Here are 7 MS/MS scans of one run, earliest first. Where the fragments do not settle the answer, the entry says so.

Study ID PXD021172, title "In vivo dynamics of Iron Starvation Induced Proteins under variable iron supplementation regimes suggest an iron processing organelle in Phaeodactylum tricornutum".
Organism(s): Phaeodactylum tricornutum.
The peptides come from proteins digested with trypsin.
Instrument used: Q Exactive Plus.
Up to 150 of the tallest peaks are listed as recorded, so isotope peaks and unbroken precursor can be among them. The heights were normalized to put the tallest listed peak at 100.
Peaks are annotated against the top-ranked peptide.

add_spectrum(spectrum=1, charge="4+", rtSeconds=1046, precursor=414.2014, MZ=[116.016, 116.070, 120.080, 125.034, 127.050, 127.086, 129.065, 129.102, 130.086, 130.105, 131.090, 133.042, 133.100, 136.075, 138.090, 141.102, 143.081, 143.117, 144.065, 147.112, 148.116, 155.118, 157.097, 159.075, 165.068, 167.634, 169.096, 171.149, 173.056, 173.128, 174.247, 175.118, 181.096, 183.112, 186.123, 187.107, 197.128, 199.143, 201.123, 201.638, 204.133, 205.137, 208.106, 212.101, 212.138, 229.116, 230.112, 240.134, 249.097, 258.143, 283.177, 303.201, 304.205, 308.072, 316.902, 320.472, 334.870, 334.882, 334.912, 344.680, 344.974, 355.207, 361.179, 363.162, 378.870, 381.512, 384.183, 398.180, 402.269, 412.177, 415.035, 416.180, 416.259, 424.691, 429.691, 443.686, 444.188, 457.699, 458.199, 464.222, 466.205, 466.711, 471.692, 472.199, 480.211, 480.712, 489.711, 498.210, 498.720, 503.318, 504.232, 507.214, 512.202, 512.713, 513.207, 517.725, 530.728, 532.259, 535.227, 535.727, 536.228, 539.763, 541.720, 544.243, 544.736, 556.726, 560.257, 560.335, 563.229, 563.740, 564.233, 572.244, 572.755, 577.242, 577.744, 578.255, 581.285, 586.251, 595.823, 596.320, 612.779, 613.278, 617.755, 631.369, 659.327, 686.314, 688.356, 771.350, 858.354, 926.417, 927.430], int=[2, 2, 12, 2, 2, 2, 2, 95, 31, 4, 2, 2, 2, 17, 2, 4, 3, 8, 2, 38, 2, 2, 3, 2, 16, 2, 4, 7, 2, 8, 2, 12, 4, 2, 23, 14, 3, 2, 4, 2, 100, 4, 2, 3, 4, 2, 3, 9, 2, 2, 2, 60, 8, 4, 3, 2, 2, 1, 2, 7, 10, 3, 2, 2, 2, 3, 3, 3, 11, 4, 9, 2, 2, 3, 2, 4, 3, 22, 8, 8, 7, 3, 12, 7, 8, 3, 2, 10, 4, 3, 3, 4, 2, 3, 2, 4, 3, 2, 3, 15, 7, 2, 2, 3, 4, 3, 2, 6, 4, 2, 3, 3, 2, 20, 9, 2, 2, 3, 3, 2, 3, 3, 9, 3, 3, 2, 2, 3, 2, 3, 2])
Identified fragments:
* 147.112 = y1
* 204.133 = y2
* 303.201 = y3
* 402.269 = y4
* 201.638 = y4++
* 503.318 = y5
* 560.335 = y6
* 631.369 = y7
* 595.823 = y11++
* 308.072 = b2
* 512.202 = b8++
* 129.102 = y1-H2O
* 130.086 = y1-NH3
* 186.123 = y2-H2O
* 187.107 = y2-NH3
* 617.755 = b11-H2O++
* 212.101 = int AGT-H2O
* 230.112 = int AGT
* 240.134 = int GTV-H2O
* 258.143 = int GTV
* 560.257 = int DHIH[Carbamidomethyl]
* 133.042 = imm. C(cam)
* 130.105 = y1-H2O 13C
* 131.090 = y1-NH3 13C
* 148.116 = y1 13C
* 205.137 = y2 13C
* 304.205 = y3 13C
* 596.320 = y11++ 13C
Putative peptide: M[Oxidation]C[Carbamidomethyl]GVDHIH[Carbamidomethyl]AGTVVGK
ID confidence: 0.25
Other candidates: M[Oxidation]C[Carbamidomethyl]GVDH[Carbamidomethyl]IHAGTVVGK (0.20); [Carbamidomethyl]-M[Oxidation]C[Carbamidomethyl]GVDHIHAGTVVGK (0.15); M[Oxidation]C[Carbamidomethyl]GVD[Carbamidomethyl]HIHAGTVVGK (0.10)
These differ only in where the modification sits.
Observed mass: 1652.776 Da

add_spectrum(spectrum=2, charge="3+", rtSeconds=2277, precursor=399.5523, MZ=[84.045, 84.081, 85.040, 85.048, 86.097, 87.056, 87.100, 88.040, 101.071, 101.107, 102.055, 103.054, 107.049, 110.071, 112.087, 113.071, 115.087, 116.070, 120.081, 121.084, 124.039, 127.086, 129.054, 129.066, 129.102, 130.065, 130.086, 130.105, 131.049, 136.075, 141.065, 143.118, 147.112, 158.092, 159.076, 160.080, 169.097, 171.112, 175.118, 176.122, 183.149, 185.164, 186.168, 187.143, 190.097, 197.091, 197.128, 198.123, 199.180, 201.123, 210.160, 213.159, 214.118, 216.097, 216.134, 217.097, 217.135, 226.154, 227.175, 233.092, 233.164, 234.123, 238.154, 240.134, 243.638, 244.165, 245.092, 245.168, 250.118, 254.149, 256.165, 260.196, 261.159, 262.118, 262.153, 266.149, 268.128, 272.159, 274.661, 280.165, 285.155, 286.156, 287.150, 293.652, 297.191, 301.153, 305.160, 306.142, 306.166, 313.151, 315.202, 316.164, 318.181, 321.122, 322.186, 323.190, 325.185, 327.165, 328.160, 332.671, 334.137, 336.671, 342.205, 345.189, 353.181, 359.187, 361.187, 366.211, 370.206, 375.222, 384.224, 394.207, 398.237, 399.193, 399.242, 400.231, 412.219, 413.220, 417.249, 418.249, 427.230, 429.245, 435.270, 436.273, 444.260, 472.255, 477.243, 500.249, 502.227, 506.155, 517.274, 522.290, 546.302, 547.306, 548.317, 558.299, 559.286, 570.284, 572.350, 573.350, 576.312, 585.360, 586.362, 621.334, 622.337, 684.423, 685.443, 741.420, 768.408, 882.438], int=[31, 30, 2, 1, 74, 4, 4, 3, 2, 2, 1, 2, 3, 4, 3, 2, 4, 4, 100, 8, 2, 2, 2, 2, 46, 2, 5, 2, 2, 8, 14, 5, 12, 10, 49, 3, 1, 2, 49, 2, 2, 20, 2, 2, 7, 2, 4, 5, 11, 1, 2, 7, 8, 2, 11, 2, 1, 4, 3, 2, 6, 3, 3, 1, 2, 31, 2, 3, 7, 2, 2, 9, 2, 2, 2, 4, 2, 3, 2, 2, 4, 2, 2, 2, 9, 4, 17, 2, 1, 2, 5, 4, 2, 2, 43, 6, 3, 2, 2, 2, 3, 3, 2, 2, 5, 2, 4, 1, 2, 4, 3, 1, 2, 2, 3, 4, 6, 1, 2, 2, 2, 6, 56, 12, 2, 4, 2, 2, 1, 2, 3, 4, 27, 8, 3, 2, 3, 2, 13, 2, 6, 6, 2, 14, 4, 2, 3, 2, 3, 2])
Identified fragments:
* 175.118 = y1
* 322.186 = y2
* 435.270 = y3
* 621.334 = y4
* 768.408 = y5
* 882.438 = y6
* 216.134 = b2
* 315.202 = b3
* 429.245 = b4
* 576.312 = b5
* 158.092 = y1-NH3
* 305.160 = y2-NH3
* 546.302 = y8-H2O++
* 198.123 = b2-H2O
* 297.191 = b3-H2O
* 412.219 = b4-NH3
* 558.299 = b5-H2O
* 559.286 = b5-NH3
* 548.317 = a5
* 214.118 = int VN
* 233.164 = int IF-CO
* 234.123 = int NF-CO
* 261.159 = int IF
* 262.118 = int NF
* 306.142 = int FE[Carbamidomethyl]-CO
* 334.137 = int FE[Carbamidomethyl]
* 361.187 = int VNF
* 84.081 = imm. K-NH3
* 86.097 = imm. L/I
* 87.056 = imm. N
* 101.107 = imm. K
* 112.087 = imm. R-NH3
* 120.081 = imm. F
* 87.100 = imm. L/I 13C
* 121.084 = imm. F 13C
* 176.122 = y1 13C
* 217.135 = b2 13C
* 306.166 = y2-NH3 13C
* 323.190 = y2 13C
* 413.220 = b4-NH3 13C
* 436.273 = y3 13C
* 622.337 = y4 13C
Putative peptide: SKVNFE[Carbamidomethyl]IFR
ID confidence: 0.75
Other candidates: none in contention
Observed mass: 1195.635 Da

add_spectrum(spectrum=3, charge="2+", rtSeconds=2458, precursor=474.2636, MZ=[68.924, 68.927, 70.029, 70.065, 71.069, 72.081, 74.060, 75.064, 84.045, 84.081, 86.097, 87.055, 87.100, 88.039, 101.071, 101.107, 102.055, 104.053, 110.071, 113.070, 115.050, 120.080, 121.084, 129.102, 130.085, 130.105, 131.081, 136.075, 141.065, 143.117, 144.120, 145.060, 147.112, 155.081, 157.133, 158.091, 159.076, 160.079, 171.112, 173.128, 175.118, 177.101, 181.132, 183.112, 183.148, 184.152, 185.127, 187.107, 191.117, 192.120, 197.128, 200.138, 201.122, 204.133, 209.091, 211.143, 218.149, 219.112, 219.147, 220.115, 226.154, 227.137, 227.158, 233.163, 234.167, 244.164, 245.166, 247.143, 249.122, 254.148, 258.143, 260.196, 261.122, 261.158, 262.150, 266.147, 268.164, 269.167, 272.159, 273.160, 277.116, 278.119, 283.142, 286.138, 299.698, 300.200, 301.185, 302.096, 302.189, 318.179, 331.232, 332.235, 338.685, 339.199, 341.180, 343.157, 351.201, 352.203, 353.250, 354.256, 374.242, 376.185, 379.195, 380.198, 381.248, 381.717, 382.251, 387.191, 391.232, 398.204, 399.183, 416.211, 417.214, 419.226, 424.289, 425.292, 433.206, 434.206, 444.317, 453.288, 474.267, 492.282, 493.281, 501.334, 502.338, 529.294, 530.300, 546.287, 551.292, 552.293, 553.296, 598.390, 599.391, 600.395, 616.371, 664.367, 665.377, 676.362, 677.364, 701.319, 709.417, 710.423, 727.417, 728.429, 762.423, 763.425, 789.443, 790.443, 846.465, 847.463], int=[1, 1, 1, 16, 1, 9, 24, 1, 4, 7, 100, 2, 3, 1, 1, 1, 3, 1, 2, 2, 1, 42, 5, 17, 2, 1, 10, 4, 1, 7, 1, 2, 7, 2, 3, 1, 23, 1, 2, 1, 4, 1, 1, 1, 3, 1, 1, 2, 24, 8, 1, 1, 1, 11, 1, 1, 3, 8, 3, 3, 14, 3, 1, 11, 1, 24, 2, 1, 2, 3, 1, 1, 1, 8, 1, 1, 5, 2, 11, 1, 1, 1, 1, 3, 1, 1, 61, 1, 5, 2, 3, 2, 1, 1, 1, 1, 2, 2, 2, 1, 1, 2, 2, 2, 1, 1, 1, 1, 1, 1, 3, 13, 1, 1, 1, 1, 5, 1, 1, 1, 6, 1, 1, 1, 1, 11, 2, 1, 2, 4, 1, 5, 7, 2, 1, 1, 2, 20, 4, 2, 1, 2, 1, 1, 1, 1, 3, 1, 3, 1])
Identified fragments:
* 147.112 = y1
* 244.164 = y2
* 416.211 = y3
* 529.294 = y4
* 676.362 = y5
* 338.685 = y5++
* 789.443 = y6
* 846.465 = y7
* 159.076 = b2
* 272.159 = b3
* 419.226 = b4
* 129.102 = y1-H2O
* 130.085 = y1-NH3
* 226.154 = y2-H2O
* 227.137 = y2-NH3
* 398.204 = y3-H2O
* 399.183 = y3-NH3
* 141.065 = b2-H2O
* 254.148 = b3-H2O
* 74.060 = a1
* 131.081 = a2
* 391.232 = a4
* 143.117 = int GL-CO
* 171.112 = int GL
* 233.163 = int LF-CO
* 258.143 = int LD[Carbamidomethyl]-CO
* 261.158 = int LF
* 286.138 = int LD[Carbamidomethyl]
* 318.179 = int GLF
* 374.242 = int LFL
* 433.206 = int FLD[Carbamidomethyl]
* 546.287 = int LFLD[Carbamidomethyl]
* 70.065 = imm. P
* 84.081 = imm. K-NH3
* 86.097 = imm. L/I
* 101.107 = imm. K
* 120.080 = imm. F
* 71.069 = imm. P 13C
* 75.064 = a1 13C
* 87.100 = imm. L/I 13C
* 121.084 = imm. F 13C
* 130.105 = y1-H2O 13C
* 144.120 = int GL-CO 13C
* 160.079 = b2 13C
* 227.158 = y2-H2O 13C
* 234.167 = int LF-CO 13C
* 245.166 = y2 13C
* 273.160 = b3 13C
* 417.214 = y3 13C
* 434.206 = int FLD[Carbamidomethyl] 13C
* 530.300 = y4 13C
* 677.364 = y5 13C
* 790.443 = y6 13C
* 847.463 = y7 13C
Putative peptide: TGLFLD[Carbamidomethyl]PK
ID confidence: 0.75
Other candidates: none in contention
Observed mass: 946.513 Da

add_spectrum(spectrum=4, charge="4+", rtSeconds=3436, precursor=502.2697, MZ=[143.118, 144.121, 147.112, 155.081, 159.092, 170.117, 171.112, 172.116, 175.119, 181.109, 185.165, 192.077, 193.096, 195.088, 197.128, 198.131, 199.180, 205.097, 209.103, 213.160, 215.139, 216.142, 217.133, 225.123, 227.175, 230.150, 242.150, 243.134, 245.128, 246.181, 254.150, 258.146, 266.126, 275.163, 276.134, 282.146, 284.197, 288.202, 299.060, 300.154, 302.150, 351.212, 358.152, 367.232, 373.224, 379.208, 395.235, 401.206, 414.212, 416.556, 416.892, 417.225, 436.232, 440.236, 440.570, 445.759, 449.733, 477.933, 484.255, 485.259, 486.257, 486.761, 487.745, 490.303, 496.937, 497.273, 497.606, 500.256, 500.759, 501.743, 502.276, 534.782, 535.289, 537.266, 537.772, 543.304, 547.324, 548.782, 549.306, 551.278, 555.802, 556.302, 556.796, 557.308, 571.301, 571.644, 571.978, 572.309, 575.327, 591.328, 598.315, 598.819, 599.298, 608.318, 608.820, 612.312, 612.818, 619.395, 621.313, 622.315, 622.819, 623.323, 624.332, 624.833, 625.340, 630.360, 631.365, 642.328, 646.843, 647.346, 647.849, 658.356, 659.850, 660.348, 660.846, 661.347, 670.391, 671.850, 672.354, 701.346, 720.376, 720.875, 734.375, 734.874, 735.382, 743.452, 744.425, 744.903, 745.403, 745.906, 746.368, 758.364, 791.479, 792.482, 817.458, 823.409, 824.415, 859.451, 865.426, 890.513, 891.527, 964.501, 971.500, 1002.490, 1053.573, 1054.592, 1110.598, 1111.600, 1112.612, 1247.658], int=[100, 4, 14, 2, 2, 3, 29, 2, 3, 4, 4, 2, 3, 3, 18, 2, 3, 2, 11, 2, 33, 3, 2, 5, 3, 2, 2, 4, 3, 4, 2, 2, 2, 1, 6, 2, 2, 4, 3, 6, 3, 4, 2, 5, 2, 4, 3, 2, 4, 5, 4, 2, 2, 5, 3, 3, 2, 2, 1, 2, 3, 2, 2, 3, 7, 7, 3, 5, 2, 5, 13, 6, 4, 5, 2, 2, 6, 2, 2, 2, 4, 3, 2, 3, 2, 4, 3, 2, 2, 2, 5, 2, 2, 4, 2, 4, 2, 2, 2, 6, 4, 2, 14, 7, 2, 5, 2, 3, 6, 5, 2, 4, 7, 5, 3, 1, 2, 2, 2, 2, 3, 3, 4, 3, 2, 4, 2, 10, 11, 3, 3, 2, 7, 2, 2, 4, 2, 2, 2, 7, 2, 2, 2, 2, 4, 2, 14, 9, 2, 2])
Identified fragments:
* 147.112 = y1
* 246.181 = y2
* 197.128 = y3++
* 490.303 = y4
* 547.324 = y5
* 171.112 = b2
* 300.154 = b3
* 534.782 = b10++
* 608.318 = b11++
* 282.146 = b3-H2O
* 143.118 = a2
* 242.150 = int GLA
* 284.197 = int IGL
* 302.150 = int GPF
* 379.208 = int LAH[Carbamidomethyl]
* 436.232 = int GLAH[Carbamidomethyl]
* 144.121 = a2 13C
* 172.116 = b2 13C
* 608.820 = b11++ 13C
Putative peptide: GLEIGLAH[Carbamidomethyl]GYFLMGPFVK
ID confidence: 0.55
Other candidates: GLEIGLAHGYFLM[Carbamidomethyl]GPFVK (0.15)
These differ only in where the modification sits.
Observed mass: 2005.050 Da

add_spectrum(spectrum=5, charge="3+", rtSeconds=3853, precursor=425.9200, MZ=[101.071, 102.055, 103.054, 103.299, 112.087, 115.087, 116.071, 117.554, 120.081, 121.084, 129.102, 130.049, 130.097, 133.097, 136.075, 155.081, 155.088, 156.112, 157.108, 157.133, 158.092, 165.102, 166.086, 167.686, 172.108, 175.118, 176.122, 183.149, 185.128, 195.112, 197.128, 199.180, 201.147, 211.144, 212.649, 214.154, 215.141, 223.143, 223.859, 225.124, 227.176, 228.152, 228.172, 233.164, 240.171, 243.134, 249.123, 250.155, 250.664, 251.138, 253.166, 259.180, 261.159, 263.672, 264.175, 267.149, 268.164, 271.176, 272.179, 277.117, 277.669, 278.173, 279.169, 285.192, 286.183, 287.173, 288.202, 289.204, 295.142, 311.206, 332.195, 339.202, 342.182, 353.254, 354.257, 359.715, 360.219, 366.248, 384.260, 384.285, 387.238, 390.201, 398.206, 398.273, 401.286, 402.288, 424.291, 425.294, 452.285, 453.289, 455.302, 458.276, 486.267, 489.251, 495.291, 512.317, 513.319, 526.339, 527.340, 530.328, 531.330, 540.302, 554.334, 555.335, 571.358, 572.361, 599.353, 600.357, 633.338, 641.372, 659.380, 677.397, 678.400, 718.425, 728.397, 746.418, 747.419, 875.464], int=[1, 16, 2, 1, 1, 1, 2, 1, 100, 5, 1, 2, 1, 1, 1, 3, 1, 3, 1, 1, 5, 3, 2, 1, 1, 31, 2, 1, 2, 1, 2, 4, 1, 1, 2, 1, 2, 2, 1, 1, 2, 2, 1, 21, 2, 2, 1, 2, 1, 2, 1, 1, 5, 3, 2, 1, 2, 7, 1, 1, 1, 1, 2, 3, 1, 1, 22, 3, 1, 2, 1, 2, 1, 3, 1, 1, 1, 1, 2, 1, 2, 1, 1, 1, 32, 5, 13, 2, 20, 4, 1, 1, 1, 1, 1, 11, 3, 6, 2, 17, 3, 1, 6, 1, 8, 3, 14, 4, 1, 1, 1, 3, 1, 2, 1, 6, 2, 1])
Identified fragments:
* 175.118 = y1
* 288.202 = y2
* 401.286 = y3
* 201.147 = y3++
* 526.339 = b5
* 263.672 = b5++
* 641.372 = b6
* 875.464 = b8
* 157.108 = y1-H2O
* 158.092 = y1-NH3
* 384.260 = y3-NH3
* 455.302 = y4-NH3
* 228.152 = y4-NH3++
* 486.267 = b9-NH3++
* 214.154 = a2
* 271.176 = a3
* 285.192 = int GVK
* 112.087 = imm. R-NH3
* 136.075 = imm. Y
* 176.122 = y1 13C
* 264.175 = b5++ 13C
* 272.179 = a3 13C
* 289.204 = y2 13C
* 402.288 = y3 13C
* 527.340 = b5 13C
Putative peptide: [Carbamidomethyl]-LAGVKDYALLR
ID confidence: 0.25
Other candidates: LAGVKD[Carbamidomethyl]YALLR (0.20); LAGVK[Carbamidomethyl]DYALLR (0.10)
These differ only in where the modification sits.
Observed mass: 1274.738 Da

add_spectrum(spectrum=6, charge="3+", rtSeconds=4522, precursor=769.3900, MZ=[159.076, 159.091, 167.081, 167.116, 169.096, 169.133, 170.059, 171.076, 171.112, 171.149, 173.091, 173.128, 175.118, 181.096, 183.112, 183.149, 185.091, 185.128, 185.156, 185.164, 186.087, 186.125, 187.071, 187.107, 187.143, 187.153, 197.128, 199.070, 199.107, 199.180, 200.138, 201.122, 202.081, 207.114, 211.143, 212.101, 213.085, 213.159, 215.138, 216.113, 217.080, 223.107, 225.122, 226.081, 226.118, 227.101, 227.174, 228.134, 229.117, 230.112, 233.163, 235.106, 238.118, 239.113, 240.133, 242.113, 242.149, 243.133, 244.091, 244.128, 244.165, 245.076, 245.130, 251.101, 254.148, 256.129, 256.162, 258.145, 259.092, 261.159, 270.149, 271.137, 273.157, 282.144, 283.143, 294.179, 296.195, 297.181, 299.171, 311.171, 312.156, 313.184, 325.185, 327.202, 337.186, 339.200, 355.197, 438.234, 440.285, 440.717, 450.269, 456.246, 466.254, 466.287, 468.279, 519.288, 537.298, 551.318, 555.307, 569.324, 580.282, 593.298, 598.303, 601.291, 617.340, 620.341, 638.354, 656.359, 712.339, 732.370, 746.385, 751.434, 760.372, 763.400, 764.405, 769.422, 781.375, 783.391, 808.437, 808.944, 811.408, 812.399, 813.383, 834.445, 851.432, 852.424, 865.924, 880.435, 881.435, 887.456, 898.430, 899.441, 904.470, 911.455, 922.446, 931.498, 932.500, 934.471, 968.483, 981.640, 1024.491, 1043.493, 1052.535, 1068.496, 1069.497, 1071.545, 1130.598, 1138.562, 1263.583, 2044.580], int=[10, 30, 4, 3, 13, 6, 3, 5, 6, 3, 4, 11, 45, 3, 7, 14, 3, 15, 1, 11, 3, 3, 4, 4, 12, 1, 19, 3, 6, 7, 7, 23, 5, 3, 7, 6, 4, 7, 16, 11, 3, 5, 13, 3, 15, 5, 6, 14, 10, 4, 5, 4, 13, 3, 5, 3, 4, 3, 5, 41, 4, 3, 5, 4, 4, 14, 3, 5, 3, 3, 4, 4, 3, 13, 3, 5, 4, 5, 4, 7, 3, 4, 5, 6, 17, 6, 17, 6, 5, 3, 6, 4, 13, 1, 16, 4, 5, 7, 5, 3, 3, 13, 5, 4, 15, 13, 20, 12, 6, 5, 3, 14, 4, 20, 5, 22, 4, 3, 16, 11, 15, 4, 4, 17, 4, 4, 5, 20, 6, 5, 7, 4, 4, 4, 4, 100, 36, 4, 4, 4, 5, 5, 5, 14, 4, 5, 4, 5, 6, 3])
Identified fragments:
* 175.118 = y1
* 226.118 = y3++
* 593.298 = y5
* 763.400 = y7
* 834.445 = y8
* 931.498 = y9
* 466.254 = y9++
* 598.303 = b5
* 712.339 = b7
* 811.408 = b8
* 898.430 = b9
* 746.385 = y7-NH3
* 580.282 = b5-H2O
* 880.435 = b9-H2O
* 1043.493 = b10-H2O
* 216.113 = a1
* 228.134 = int IGG
* 240.133 = int GSI-H2O
* 242.113 = int PGS
* 242.149 = int AGL
* 244.128 = int GVS
* 258.145 = int GSI
* 313.184 = int AGLA
* 325.185 = int NIP
* 327.202 = int IGGV
* 339.200 = int IPAG
* 355.197 = int PGSI
* 159.091 = imm. W
* 245.130 = int GVS 13C
* 764.405 = y7 13C
* 881.435 = b9-H2O 13C
* 899.441 = b9 13C
* 932.500 = y9 13C
Putative peptide: [Carbamidomethyl]-WPGSIGGVSYSNIPAGLAAFER
ID confidence: 0.35
Other candidates: none in contention
Observed mass: 2305.148 Da

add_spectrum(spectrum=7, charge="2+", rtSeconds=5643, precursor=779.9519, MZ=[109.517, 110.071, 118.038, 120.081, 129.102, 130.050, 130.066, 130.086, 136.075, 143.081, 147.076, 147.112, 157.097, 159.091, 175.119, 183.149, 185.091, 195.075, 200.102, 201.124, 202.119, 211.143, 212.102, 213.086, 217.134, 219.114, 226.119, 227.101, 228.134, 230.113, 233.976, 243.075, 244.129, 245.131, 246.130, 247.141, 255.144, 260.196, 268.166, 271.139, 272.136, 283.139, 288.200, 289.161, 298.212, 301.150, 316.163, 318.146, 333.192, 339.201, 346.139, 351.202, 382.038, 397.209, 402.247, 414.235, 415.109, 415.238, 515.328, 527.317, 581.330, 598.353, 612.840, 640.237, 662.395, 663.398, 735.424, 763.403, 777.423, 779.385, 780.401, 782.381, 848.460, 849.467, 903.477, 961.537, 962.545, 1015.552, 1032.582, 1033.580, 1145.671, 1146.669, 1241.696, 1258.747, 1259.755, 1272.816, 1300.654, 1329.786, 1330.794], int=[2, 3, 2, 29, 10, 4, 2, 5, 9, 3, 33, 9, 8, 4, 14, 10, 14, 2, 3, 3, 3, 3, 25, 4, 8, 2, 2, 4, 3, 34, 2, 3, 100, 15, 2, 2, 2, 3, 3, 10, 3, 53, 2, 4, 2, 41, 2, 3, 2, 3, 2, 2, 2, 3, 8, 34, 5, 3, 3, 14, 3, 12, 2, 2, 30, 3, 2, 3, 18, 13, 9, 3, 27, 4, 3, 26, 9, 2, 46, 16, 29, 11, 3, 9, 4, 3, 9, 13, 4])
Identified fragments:
* 175.119 = y1
* 289.161 = y2
* 402.247 = y3
* 515.328 = y4
* 662.395 = y5
* 777.423 = y6
* 848.460 = y7
* 961.537 = y8
* 1032.582 = y9
* 1145.671 = y10
* 1258.747 = y11
* 1329.786 = y12
* 230.113 = b2
* 301.150 = b3
* 414.235 = b4
* 527.317 = b5
* 598.353 = b6
* 272.136 = y2-NH3
* 1015.552 = y9-NH3
* 212.102 = b2-H2O
* 283.139 = b3-H2O
* 202.119 = a2
* 228.134 = int IN
* 298.212 = int ALL
* 120.081 = imm. F
* 415.238 = b4 13C
* 663.398 = y5 13C
* 849.467 = y7 13C
* 962.545 = y8 13C
* 1033.580 = y9 13C
* 1146.669 = y10 13C
* 1259.755 = y11 13C
* 1330.794 = y12 13C
Putative peptide: [Carbamidomethyl]-ATALLALADFIINR
ID confidence: 0.70
Other candidates: none in contention
Observed mass: 1557.889 Da